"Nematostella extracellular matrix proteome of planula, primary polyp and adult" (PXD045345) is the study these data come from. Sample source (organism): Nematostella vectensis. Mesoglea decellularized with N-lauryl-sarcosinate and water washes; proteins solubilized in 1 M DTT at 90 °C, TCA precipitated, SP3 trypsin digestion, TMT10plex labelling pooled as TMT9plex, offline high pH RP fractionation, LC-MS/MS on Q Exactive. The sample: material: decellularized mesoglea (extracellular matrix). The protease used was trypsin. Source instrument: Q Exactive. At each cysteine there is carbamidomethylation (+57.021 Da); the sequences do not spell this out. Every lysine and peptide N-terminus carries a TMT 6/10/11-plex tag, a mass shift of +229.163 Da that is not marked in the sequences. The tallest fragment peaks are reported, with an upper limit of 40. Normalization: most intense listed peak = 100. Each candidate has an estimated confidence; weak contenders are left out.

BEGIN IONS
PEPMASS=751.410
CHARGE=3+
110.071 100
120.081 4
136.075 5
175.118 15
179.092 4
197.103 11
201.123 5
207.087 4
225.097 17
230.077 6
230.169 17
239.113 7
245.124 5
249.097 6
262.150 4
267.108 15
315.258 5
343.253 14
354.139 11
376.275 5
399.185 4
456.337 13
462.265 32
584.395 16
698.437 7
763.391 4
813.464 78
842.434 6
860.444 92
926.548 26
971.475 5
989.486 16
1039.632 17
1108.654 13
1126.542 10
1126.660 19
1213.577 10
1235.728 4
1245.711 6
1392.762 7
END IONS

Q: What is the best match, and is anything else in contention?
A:
- ILQNDILSHEPSVDSLSR [99%]

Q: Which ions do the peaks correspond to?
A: 175.118 y1; 262.150 y2; 462.265 y4; 763.391 y7; 860.444 y8; 989.486 y9; 1126.542 y10; 1213.577 y11; 343.253 b1; 456.337 b2; 584.395 b3; 698.437 b4; 813.464 b5; 926.548 b6; 1039.632 b7; 1126.660 b8; 1392.762 b10; 245.124 y2-NH3; 842.434 y8-H2O; 971.475 y9-H2O; 1108.654 b8-H2O; 1245.711 b9-H2O; 315.258 a1; 197.103 internal-SH-CO; 201.123 internal-LS; 207.087 internal-SH-H2O; 225.097 internal-SH; 230.077 internal-ND; 239.113 internal-HE-CO; 249.097 internal-HE-H2O; 267.108 internal-HE; 354.139 internal-SHE; 399.185 internal-PSVD; 110.071 imm H; 230.169 tag ion

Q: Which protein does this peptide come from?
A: Microtubule-actin cross-linking factor 1 (NEMVEDRAFT_v1g189121, A7SF35), residues 436 to 453 (other genes whose proteins hold it: 1).

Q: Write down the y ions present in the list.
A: y1, y2, y4, y7, y8, y9, y10 and y11.

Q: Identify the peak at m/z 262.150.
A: The ion y2 gives the peak at m/z 262.150; it corresponds to the last 2 residues (SR), charge 1+.

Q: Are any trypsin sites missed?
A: No site was missed.